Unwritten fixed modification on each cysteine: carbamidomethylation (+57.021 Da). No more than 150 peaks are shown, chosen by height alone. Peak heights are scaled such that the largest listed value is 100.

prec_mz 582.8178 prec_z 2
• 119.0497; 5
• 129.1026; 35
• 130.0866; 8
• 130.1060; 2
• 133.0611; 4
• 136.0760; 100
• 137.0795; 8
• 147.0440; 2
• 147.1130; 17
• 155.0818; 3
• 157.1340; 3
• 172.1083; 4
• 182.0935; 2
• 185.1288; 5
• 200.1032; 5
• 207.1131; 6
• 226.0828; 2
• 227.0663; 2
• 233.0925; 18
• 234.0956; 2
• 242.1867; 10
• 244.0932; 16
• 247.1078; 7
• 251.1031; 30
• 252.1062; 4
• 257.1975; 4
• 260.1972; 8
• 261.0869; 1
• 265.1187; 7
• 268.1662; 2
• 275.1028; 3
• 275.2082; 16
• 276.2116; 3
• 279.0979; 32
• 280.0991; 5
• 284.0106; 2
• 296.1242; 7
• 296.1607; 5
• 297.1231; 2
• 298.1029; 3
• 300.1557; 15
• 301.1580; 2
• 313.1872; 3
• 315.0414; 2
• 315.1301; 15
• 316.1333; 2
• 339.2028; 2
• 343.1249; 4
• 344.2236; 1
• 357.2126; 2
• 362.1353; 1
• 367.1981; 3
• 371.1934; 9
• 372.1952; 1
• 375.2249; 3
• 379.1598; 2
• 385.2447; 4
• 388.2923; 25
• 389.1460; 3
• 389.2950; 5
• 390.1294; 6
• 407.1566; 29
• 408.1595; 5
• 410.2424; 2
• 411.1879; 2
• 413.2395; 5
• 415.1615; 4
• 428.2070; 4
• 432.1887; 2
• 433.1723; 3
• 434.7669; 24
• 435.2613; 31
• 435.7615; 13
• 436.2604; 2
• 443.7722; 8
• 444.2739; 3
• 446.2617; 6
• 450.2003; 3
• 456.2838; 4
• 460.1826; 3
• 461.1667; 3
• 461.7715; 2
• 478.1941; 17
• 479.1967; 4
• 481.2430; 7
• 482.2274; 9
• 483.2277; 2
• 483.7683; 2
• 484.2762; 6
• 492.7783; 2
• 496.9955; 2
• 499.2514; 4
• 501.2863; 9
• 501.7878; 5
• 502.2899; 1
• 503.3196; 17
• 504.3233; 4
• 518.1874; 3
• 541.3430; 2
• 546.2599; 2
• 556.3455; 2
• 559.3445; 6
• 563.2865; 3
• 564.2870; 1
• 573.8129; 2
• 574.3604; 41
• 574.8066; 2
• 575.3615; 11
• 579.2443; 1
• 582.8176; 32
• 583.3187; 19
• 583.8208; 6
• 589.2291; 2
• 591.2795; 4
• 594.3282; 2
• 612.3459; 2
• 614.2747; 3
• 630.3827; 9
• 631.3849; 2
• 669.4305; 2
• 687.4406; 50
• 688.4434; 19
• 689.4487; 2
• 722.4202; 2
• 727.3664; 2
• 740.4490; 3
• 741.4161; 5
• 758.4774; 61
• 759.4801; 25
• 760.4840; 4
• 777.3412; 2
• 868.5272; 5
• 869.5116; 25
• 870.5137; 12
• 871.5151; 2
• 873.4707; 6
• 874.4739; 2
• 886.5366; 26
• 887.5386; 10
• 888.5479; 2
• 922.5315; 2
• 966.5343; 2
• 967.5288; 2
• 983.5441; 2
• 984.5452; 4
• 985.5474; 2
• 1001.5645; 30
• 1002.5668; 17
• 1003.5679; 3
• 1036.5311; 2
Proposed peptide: YDQALADLKK, 0.99
PTMs: none | Chemical formula: C52H85N13O17 | Monoisotopic mass: 1163.6186 Da | Precursor error: +2.1 ppm | Share of listed intensity explained: 81% | Species: Homo sapiens | Neutral mass: 1163.621 Da
Annotated peaks: 129.1026 [y1-H2O]; 130.0866 [y1-NH3]; 130.1060 [y1-H2O iso1]; 136.0760 [imm(Y)]; 137.0795 [imm(Y) iso1]; 147.1130 [y1]; 157.1340 [int AL-CO]; 172.1083 [int QA-CO]; 185.1288 [int AL]; 200.1032 [int QA]; 242.1867 [int LK]; 244.0932 [int DQ]; 251.1031 [a2]; 252.1062 [a2 iso1]; 257.1975 [y2-H2O]; 261.0869 [b2-H2O]; 275.2082 [y2]; 276.2116 [y2 iso1]; 279.0979 [b2]; 280.0991 [b2 iso1]; 300.1557 [int LAD]; 301.1580 [int LAD iso1]; 313.1872 [int QAL]; 315.1301 [int DQA]; 316.1333 [int DQA iso1]; 344.2236 [y6^2]; 357.2126 [int DLK]; 371.1934 [int ALAD]; 372.1952 [int ALAD iso1]; 379.1598 [a3]; 388.2923 [y3]; 389.1460 [b3-H2O]; 389.2950 [y3 iso1]; 390.1294 [b3-NH3]; 407.1566 [b3]; 408.1595 [b3 iso1]; 413.2395 [int LADL]; 434.7669 [y8-H2O^2]; 435.2613 [y8-NH3^2]; 435.7615 [y8-NH3^2 iso1]; 436.2604 [y8-NH3^2 iso2]; 443.7722 [y8^2]; 444.2739 [y8^2 iso1]; 450.2003 [a4]; 460.1826 [b4-H2O]; 461.1667 [b4-NH3]; 478.1941 [b4]; 479.1967 [b4 iso1]; 501.2863 [y9^2]; 501.7878 [y9^2 iso1]; 502.2899 [y9^2 iso2]; 503.3196 [y4]; 504.3233 [y4 iso1]; 556.3455 [y5-H2O]; 563.2865 [a5]; 564.2870 [a5 iso1]; 573.8129 [parent-H2O^2]; 574.3604 [y5]; 575.3615 [y5 iso1]; 582.8176 [parent^2]; 583.3187 [parent^2 iso1]; 583.8208 [parent^2 iso2]; 591.2795 [b5]; 669.4305 [y6-H2O]; 687.4406 [y6]; 688.4434 [y6 iso1]; 689.4487 [y6 iso2]; 758.4774 [y7]; 759.4801 [y7 iso1]; 760.4840 [y7 iso2]; 777.3412 [b7]; 868.5272 [y8-H2O]; 869.5116 [y8-NH3]; 870.5137 [y8-NH3 iso1]; 871.5151 [y8-NH3 iso2]; 886.5366 [y8]; 887.5386 [y8 iso1]; 888.5479 [y8 iso2]; 984.5452 [y9-NH3]; 985.5474 [y9-NH3 iso1]; 1001.5645 [y9]; 1002.5668 [y9 iso1]; 1003.5679 [y9 iso2]

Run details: This sample is of Homo sapiens origin. Peptides were fragmented with HCD.